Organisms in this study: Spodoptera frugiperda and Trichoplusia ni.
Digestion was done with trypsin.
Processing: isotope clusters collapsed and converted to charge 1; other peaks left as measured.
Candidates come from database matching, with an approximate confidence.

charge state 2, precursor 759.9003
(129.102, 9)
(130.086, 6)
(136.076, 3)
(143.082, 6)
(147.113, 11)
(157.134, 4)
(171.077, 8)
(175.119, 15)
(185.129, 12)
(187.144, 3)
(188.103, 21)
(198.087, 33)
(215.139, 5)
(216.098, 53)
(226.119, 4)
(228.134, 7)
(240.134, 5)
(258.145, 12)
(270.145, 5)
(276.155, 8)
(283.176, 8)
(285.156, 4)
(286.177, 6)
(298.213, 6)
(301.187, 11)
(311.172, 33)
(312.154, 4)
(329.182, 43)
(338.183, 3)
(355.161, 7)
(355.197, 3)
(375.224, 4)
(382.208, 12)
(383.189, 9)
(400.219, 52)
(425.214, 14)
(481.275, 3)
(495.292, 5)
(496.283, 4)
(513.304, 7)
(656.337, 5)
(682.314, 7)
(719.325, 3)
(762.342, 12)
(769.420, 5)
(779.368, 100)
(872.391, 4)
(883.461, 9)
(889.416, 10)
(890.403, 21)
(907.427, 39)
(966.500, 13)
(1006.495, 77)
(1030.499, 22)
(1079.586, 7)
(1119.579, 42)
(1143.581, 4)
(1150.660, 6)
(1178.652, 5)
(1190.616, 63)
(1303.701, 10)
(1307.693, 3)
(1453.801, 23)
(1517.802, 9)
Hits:
* NTIAIVQPGAESYR: high, 99%
Mods: none | Calculated monoisotopic mass: 1517.7838 Da | Mass error: +1.5 ppm | Bond coverage: 10 of 13 | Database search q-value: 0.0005 | Residues whose order the peaks leave open: N1-T2, G9-E11
Explained peaks:
136.076 → immonium Y
157.134 → internal IA-CO
175.119 → y1
185.129 → internal IA
187.144 → internal TI-CO
188.103 → a2
198.087 → b2-H2O
215.139 → internal TI
216.098 → b2
226.119 → internal QP
228.134 → internal VQ
286.177 → internal TIA
298.213 → internal IAI
301.187 → a3
311.172 → b3-H2O
312.154 → b3-NH3
329.182 → b3
338.183 → y2
355.161 → internal PGAE
382.208 → b4-H2O
383.189 → b4-NH3
400.219 → b4
425.214 → y3
495.292 → b5-H2O
513.304 → b5
682.314 → y6
762.342 → y7-NH3
779.368 → y7
889.416 → y8-H2O
890.403 → y8-NH3
907.427 → y8
1006.495 → y9
1119.579 → y10
1190.616 → y11
1303.701 → y12